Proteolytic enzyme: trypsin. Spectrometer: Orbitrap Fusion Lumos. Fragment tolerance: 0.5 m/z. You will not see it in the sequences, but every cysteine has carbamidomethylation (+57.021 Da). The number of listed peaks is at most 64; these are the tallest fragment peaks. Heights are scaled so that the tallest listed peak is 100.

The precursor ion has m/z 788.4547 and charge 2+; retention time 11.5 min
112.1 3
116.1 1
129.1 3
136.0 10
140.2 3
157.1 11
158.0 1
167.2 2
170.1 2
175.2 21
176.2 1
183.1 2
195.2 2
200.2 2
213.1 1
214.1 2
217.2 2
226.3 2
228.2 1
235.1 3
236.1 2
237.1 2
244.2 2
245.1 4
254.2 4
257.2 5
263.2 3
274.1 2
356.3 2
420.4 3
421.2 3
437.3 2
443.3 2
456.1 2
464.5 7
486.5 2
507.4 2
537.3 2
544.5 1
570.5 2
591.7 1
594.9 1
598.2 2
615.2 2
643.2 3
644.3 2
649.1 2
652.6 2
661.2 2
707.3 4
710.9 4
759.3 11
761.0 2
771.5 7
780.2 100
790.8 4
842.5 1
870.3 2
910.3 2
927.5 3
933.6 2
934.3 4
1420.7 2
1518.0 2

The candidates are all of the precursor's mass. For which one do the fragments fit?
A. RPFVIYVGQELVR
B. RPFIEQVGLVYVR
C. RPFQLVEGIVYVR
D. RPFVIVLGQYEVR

Option B.

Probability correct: 0.99
Peak assignments: 175.2 is y1, 437.3 is y3, 933.6 is y8, 254.2 is b2, 643.2 is b5, 771.5 is b6, 927.5 is b8, 464.5 is b8^2, 157.1 is y1-H2O, 257.2 is y2-NH3, 420.4 is y3-NH3, 129.1 is a1, 486.5 is a4, 136.0 is immonium Y